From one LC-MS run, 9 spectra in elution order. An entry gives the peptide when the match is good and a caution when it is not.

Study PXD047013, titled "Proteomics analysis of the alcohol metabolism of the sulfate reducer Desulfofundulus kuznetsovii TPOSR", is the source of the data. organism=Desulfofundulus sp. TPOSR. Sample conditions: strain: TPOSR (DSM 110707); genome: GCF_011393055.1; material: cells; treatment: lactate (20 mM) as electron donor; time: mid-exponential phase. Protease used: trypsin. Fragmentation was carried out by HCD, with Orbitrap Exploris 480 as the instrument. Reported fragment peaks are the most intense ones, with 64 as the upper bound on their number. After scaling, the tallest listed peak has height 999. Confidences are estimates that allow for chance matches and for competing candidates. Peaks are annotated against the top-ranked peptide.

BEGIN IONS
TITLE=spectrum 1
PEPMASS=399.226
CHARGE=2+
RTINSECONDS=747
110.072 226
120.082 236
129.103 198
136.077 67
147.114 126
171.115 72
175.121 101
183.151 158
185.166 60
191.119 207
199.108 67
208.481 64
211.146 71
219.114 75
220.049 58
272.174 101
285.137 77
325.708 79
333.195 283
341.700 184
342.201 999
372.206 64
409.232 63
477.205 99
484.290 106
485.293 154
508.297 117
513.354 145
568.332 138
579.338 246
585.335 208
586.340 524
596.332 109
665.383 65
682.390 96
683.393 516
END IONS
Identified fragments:
ion	m/z
y1	175.121
y2	272.174
y3	409.232
y4	508.297
y5	579.338
b2	219.114
a2	191.119
immonium H	110.072
immonium F	120.082
Sequence: AFAVHPR
Conf.: highly likely, 85%
Explained intensity: 22%
Protein match: Shikimate dehydrogenase (NADP(+)) (aroE, A0A1M6GF23)
Location: 43-49
Residues the ladder does not order: A1-F2

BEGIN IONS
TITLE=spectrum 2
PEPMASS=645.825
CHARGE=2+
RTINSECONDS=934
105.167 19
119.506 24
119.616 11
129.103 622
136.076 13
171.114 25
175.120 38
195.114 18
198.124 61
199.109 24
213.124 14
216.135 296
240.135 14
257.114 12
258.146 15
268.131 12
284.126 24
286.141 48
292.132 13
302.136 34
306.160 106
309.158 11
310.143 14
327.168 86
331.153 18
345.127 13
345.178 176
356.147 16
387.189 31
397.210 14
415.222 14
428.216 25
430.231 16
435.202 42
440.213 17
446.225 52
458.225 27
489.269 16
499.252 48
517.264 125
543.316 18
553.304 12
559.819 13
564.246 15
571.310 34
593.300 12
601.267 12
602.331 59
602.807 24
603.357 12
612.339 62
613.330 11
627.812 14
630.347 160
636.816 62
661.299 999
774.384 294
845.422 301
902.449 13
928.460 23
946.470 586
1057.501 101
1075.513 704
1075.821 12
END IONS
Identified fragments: no ion series assigned
Sequence: no peptide assigned

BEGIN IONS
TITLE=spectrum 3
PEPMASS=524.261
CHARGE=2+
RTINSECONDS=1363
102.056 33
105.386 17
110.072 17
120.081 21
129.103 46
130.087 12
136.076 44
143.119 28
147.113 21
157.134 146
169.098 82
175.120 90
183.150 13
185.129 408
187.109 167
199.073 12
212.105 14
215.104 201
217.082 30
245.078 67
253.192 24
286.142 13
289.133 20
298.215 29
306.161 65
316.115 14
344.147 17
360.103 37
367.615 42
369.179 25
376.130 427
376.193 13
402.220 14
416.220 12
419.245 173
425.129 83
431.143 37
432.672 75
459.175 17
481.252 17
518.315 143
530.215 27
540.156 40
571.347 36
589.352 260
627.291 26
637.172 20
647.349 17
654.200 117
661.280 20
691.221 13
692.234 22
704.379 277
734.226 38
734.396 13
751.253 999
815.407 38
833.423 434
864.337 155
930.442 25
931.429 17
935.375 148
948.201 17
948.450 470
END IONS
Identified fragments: no ion series assigned
Sequence: no reliable match

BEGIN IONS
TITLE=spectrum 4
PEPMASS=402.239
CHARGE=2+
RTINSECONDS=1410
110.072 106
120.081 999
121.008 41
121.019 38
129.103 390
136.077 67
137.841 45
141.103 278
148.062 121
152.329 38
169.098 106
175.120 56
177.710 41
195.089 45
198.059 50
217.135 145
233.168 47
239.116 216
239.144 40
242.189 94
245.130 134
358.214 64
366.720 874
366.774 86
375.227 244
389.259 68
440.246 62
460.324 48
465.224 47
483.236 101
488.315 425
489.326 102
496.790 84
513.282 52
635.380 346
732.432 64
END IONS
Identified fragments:
ion	m/z
y1	148.062
y3	375.227
y4	488.315
y5	635.380
y6	732.432
y6++	366.720
b2	169.098
a2	141.103
internal PF-CO	217.135
internal IK	242.189
internal PF	245.130
internal PFI	358.214
internal FIK	389.259
immonium F	120.081
Sequence: APFIKVE
Conf.: almost certain, 98%
Explained intensity: 69%
Residues the ladder does not order: K5-V6

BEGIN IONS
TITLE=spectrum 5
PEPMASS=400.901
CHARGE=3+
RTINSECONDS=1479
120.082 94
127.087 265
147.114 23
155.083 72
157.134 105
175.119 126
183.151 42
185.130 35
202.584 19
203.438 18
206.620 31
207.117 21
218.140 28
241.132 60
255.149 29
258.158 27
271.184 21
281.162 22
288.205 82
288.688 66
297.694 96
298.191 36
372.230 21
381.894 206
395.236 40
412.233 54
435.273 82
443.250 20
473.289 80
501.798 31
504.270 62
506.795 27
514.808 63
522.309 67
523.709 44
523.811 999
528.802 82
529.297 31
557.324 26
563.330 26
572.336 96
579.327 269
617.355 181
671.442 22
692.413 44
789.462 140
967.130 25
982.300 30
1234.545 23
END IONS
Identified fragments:
ion	m/z
y1	175.119
y2	288.205
y3	435.273
y3++	218.140
y4	522.309
y5	579.327
y6	692.413
y7	789.462
y7++	395.236
y8++	473.289
y9++	523.811
y10++	572.336
y10+++	381.894
b2	155.083
b4	412.233
b4++	206.620
b5++	255.149
y5-H2O++	281.162
y9-H2O++	514.808
y10-H2O++	563.330
a2	127.087
internal TR	258.158
immonium F	120.082
Sequence: GPTRPLGSFLR
Conf.: almost certain, 99%
Explained intensity: 72%
Protein match: Indole-3-glycerol phosphate synthase (trpC, A0A1M6HGS7)
Location: 34-44
Residues the ladder does not order: none

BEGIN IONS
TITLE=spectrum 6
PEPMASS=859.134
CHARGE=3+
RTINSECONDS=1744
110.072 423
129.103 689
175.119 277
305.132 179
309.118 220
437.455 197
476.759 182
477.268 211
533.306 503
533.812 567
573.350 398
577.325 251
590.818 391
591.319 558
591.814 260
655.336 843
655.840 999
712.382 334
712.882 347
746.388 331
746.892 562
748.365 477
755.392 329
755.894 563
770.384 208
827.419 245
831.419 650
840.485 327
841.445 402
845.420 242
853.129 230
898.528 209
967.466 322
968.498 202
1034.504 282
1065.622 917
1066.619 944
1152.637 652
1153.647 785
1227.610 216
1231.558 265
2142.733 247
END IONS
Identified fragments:
ion	m/z
y1	175.119
y8	840.485
y12	1152.637
b5	573.350
b10++	476.759
b11++	533.306
b12++	590.818
b13++	655.336
b15++	755.392
b15-H2O++	746.388
parent-NH3+++	853.129
immonium H	110.072
b11++ isotope	533.812
b12++ isotope	591.319
b13++ isotope	655.840
b15-H2O++ isotope	746.892
b15++ isotope	755.894
y12 isotope	1153.647
Sequence: RAFVVHGAGGLDEISPAGPAVVAEVR with an M+1 precursor
Conf.: highly likely, 90%
Explained intensity: 51%
Protein match: Anthranilate phosphoribosyltransferase (trpD, A0A1M6HGI6)
Location: 214-239
Residues the ladder does not order: R1-V5, H6-G10, P16-G18, P19-V25

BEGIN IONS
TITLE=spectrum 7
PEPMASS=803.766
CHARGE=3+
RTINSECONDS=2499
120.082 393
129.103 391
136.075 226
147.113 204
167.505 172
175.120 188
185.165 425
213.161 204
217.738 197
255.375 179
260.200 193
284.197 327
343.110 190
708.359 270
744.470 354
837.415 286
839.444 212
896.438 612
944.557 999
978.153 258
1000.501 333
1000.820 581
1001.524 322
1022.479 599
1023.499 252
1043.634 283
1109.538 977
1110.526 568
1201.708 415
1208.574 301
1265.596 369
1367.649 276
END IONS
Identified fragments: no ion series assigned
Sequence: none found

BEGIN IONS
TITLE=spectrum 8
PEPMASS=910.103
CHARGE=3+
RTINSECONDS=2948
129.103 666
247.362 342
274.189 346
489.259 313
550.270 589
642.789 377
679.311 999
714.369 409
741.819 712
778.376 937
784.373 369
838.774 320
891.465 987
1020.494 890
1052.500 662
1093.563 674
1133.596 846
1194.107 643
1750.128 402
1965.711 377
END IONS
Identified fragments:
ion	m/z
y2	274.189
y4	550.270
y5	679.311
y6	778.376
y7	891.465
y8	1020.494
y9	1133.596
b9	1052.500
b13++	741.819
Sequence: VYMNKADMVDDAELLELVEM[Oxidation]EVR
Conf.: highly likely, 90%
Explained intensity: 59%
Protein match: Elongation factor Tu (tuf, A0A1M6M036)
Location: 133-155
Residues the ladder does not order: V1-V9, D10-E13, M20-E21, V22-R23

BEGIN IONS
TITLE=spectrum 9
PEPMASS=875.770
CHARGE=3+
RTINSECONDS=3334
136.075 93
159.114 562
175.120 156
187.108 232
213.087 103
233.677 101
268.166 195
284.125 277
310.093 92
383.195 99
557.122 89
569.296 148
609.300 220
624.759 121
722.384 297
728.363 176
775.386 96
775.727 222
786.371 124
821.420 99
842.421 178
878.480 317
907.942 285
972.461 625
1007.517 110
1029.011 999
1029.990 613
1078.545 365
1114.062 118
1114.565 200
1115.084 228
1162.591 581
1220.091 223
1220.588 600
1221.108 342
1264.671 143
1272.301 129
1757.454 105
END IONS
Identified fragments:
ion	m/z
y1	175.120
y5	609.300
y6	722.384
y8	878.480
y13++	728.363
y15++	842.421
y16++	907.942
y17++	972.461
y18++	1029.011
y19++	1078.545
y20++	1114.062
y21++	1162.591
y22++	1220.091
b2	187.108
b6	569.296
b3-H2O	284.125
a2	159.114
internal DP	213.087
internal PAV	268.166
internal VDPA	383.195
y20++ isotope	1114.565
y22++ isotope	1220.588
Sequence: SVDPAVLEMIDVAQEQGVITAFDR + a sodium ion in place of a proton (+21.982 Da) (site open)
Conf.: highly likely, 90%
Protein match: Carbon monoxide dehydrogenase (SAMN02745219_00981, A0A1M6DNC7)
Location: 29-52